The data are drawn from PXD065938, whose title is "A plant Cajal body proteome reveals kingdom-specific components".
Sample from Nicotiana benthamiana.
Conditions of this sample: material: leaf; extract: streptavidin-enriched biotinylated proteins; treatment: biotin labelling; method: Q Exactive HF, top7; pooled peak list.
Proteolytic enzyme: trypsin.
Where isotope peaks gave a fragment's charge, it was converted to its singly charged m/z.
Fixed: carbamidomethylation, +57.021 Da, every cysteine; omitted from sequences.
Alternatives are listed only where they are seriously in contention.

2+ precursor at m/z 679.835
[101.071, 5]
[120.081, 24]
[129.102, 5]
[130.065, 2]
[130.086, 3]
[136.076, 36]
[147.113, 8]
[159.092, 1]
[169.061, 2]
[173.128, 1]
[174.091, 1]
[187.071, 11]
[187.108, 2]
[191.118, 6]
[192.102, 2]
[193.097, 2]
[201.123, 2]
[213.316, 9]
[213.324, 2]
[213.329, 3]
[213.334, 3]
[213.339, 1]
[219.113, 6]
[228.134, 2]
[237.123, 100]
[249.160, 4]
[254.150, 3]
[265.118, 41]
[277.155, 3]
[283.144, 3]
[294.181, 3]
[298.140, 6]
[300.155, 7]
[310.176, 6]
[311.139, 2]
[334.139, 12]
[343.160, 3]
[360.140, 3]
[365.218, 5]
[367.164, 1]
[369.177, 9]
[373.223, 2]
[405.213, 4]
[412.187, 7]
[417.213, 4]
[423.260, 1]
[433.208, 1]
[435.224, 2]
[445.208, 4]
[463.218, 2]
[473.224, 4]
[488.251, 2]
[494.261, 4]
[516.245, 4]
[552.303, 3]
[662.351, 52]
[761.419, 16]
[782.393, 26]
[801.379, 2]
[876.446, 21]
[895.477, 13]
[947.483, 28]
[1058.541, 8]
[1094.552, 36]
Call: TYFADVPAEAFK [secure]
Chemical formula: C65H91N13O19 | Bond coverage: 9 of 11 | Termini: one end was not made by the enzyme | Residues the ladder does not order: T1-Y2, P7-A8
Fragment annotation: 120.08 = imm. F, 129.10 = y1-H2O, 130.09 = y1-NH3, 136.08 = imm. Y, 147.11 = y1, 187.07 = int AD, 191.12 = int FA-CO, 219.11 = int FA, 237.12 = a2, 265.12 = b2, 277.16 = y2-NH3, 283.14 = int YF-CO, 294.18 = y2, 298.14 = int PAE, 311.14 = int YF, 334.14 = int FAD, 365.22 = y3, 369.18 = int PAEA, 412.19 = b3, 433.21 = int FADV, 494.26 = y4, 516.25 = int PAEAF, 662.35 = y6, 761.42 = y7, 876.45 = y8, 947.48 = y9, 1094.55 = y10